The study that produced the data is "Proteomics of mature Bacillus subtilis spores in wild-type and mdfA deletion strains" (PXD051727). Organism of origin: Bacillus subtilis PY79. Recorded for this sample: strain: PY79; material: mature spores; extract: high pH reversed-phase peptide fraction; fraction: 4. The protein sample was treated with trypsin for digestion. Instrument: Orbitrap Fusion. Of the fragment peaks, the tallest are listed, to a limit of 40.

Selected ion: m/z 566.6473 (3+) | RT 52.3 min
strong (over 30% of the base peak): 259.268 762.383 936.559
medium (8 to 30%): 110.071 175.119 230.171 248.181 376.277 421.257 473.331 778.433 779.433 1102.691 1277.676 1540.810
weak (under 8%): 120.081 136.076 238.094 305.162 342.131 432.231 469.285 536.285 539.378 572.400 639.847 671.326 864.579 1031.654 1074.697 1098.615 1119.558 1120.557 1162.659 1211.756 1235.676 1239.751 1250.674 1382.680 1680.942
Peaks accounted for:
175.12 y(1)
421.26 y(3)
536.29 y(4)
762.38 y(6)
936.56 b(4)
1162.66 b(6)
1277.68 b(7)
305.16 y(2)-NH3
342.13 internal DPE
120.08 imm(F)
136.08 imm(Y)
230.17 cleaved tag
Possible identities:
1. (tmt)-AK(tmt)YDPEN(deam)VFR (moderate)
Measured neutral mass: 1696.920 Da